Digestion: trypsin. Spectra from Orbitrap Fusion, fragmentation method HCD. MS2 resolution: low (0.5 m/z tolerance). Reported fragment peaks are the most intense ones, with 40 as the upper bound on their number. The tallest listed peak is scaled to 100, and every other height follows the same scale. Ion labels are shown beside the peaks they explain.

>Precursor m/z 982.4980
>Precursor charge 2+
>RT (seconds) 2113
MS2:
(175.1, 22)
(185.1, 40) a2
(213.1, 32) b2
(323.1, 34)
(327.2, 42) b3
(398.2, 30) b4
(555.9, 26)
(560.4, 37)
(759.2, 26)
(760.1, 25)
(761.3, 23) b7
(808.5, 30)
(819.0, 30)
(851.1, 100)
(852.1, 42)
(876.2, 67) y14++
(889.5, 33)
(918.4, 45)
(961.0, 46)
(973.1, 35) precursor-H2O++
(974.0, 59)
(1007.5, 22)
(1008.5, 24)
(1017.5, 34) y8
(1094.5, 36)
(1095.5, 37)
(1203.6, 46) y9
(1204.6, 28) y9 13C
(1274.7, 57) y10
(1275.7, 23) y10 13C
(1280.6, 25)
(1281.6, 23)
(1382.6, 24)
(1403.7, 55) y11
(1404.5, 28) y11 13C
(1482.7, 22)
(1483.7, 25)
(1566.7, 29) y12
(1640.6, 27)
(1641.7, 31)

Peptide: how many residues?
The peptide is 16 residues long.

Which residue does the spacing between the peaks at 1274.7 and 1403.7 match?
Delta = 129.0; match: glutamate (E) (residue mass 129.0).

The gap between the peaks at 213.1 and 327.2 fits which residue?
Gap: 114.1 | Match: asparagine (N) | Residue mass: 114.0

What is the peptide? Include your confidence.
IVNAYEAWEEAEQKRK (almost certain)